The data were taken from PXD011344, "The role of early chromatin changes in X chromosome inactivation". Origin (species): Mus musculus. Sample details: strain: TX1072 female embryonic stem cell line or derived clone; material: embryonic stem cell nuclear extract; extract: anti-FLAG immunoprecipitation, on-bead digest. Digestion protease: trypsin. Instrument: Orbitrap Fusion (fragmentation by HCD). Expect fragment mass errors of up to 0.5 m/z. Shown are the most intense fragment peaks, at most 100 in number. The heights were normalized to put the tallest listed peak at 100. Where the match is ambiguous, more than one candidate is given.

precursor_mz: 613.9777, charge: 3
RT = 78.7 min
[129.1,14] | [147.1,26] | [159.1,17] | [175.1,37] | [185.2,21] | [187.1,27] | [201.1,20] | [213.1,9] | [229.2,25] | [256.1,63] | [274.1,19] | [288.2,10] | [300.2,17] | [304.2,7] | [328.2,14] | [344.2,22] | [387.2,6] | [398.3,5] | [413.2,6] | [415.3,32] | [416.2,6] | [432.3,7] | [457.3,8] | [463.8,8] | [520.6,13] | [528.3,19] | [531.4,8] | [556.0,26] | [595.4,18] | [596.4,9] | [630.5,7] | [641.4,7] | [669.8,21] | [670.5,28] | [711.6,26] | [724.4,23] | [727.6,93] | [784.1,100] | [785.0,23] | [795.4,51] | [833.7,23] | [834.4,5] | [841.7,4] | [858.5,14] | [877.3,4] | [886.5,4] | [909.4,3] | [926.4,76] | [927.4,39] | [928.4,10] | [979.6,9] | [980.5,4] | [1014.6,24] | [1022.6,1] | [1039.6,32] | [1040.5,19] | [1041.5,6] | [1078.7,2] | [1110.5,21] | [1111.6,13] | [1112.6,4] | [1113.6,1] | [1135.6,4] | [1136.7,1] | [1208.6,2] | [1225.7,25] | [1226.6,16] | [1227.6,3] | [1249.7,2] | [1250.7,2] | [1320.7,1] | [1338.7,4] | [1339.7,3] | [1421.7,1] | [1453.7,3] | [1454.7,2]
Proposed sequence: SSVLDLDALMAEYKER - high
PTMs: none; Explained intensity: 66%; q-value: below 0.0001; Taxon: Mus musculus; Order taken from the database: S2-V3, E15-R16
Ions assigned:
| m/z | ion |
|---|---|
| 304.2 | y2 |
| 432.3 | y3 |
| 595.4 | y4 |
| 724.4 | y5 |
| 795.4 | y6 |
| 398.3 | y6 2+ |
| 926.4 | y7 |
| 463.8 | y7 2+ |
| 1039.6 | y8 |
| 520.6 | y8 2+ |
| 1110.5 | y9 |
| 556.0 | y9 2+ |
| 1225.7 | y10 |
| 1338.7 | y11 |
| 669.8 | y11 2+ |
| 1453.7 | y12 |
| 727.6 | y12 2+ |
| 784.1 | y13 2+ |
| 877.3 | y15 2+ |
| 274.1 | b3 |
| 387.2 | b4 |
| 415.3 | y3-NH3 |
| 909.4 | y7-NH3 |
| 256.1 | b3-H2O |
| 147.1 | a2 |
| 175.1 | y1 or b2 |
| 833.7 | y14 2+ or b15 2+ |
| 416.2 | y3-NH3 isotope |
| 596.4 | y4 isotope |
| 927.4 | y7 isotope |
| 1040.5 | y8 isotope |
| 1111.6 | y9 isotope |
| 1226.6 | y10 isotope |
| 1339.7 | y11 isotope |
| 1454.7 | y12 isotope |